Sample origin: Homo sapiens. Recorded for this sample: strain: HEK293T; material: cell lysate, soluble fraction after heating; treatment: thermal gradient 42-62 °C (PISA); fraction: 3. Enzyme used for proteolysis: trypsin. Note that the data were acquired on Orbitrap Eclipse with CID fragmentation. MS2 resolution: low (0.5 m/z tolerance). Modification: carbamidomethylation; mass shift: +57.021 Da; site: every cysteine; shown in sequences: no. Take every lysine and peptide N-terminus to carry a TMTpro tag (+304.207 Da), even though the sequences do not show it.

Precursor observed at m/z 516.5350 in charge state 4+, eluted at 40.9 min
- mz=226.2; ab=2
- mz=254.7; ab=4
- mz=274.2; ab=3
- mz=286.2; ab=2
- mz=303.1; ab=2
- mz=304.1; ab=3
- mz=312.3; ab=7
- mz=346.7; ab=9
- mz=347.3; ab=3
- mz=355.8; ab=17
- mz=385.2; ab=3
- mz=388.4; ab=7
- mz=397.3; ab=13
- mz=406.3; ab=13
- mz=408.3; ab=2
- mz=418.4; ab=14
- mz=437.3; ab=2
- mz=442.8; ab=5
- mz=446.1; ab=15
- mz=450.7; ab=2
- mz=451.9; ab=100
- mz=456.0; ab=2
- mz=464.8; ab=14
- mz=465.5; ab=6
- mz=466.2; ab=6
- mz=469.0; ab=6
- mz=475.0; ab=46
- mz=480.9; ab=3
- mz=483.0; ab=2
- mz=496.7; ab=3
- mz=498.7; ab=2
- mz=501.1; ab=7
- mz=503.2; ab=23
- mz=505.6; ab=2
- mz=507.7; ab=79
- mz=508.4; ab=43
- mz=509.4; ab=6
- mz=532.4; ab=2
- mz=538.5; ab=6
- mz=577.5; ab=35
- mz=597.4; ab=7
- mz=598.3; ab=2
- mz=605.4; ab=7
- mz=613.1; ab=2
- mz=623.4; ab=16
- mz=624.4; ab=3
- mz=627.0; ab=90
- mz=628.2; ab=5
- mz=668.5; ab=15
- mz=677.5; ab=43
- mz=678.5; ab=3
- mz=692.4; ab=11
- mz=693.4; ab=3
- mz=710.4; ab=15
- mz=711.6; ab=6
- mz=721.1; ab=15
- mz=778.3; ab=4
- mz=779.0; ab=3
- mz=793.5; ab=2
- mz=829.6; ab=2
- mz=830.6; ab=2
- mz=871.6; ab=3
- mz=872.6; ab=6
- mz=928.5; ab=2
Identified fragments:
- y2, 508.4
- y3, 623.4
- y4, 710.4
- y4++, 355.8
- y5++, 406.3
- b5, 928.5
- b5++, 464.8
- b7++, 577.5
- b8++, 627.0
- b9++, 677.5
- b10++, 721.1
- y3-H2O, 605.4
- y4-H2O, 692.4
- y5-H2O, 793.5
- b9-H2O++, 668.5
- y2 isotope, 509.4
- y3 isotope, 624.4
- y4 isotope, 711.6
Peptide: MHNQIPQVTSDGK 0.99
Modifications: only the fixed ones
Calculated mass: 2062.1127 Da
Mass error: -0.9 ppm
Share of listed intensity explained: 44%
Measured neutral mass: 2062.111 Da
Residues the ladder does not order: M1-I5, P6-Q7, G12-K13